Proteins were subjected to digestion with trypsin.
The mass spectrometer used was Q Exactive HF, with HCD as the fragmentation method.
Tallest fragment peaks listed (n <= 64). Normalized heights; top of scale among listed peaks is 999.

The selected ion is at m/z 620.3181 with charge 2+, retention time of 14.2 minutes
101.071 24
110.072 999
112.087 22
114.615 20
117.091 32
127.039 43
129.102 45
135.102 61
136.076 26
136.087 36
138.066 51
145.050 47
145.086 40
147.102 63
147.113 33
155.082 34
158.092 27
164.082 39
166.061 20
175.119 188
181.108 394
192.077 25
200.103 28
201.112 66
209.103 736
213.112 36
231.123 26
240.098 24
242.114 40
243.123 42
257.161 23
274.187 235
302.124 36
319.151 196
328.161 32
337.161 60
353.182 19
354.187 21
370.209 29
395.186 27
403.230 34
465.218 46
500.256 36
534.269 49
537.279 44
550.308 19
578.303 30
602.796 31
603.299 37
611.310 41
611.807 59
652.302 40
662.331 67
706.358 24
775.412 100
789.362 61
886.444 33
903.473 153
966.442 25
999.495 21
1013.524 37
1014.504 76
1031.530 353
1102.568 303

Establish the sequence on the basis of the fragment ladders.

The precursor sits at m/z 620.3181 with charge 2+, so the neutral mass is 1238.622 Da.

Here is the y series, read from the C-terminus and starting from water plus a proton (19.018):
y1 175.119: +156.101 = R
y2 274.187: +99.068 = V
y3 403.230: +129.043 = E
y4 534.269: +131.039 = M
y5 662.331: +128.062 = Q
y6 775.412: +113.081 = L/I
y7 903.473: +128.061 = Q
y8 1031.530: +128.057 = Q
y9 1102.568: +71.038 = A
Going from the last y ion to the whole peptide (MH+): 137.06 = H

b ladder from the N-terminus, baseline proton = 1.007:
b2 209.103: +208.096 = tentatively A + H, order unknown
b3 337.161: +128.058 = Q
b4 465.218: +128.057 = Q
b5 578.303: +113.085 = L/I
b6 706.358: +128.055 = Q
b8 966.442: +260.084 = tentatively E + M, order unknown
Gap between the last b ion and the whole peptide (MH+, less water): 255.18 = tentatively R + V, order unknown

It matches HAQQLQMEVR, which is 1238.619 Da by calculation. Telling L from I takes more than these masses.

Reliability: high
What each peak is: 101.07 imm(Q); 110.07 imm(H); 112.09 imm(R-NH3); 158.09 y_1-NH3; 175.12 y_1; 181.11 a_2; 200.10 internal AQ; 209.10 b_2; 257.16 y_2-NH3; 274.19 y_2; 319.15 b_3-H2O; 328.16 internal AQQ; 337.16 b_3; 370.21 internal QQL; 403.23 y_3; 465.22 b_4; 534.27 y_4; 550.31 a_5; 578.30 b_5; 611.31 prec-H2O++; 611.81 prec-NH3++; 662.33 y_5; 706.36 b_6; 775.41 y_6; 886.44 y_7-NH3; 903.47 y_7; 966.44 b_8; 1013.52 y_8-H2O; 1014.50 y_8-NH3; 1031.53 y_8; 1102.57 y_9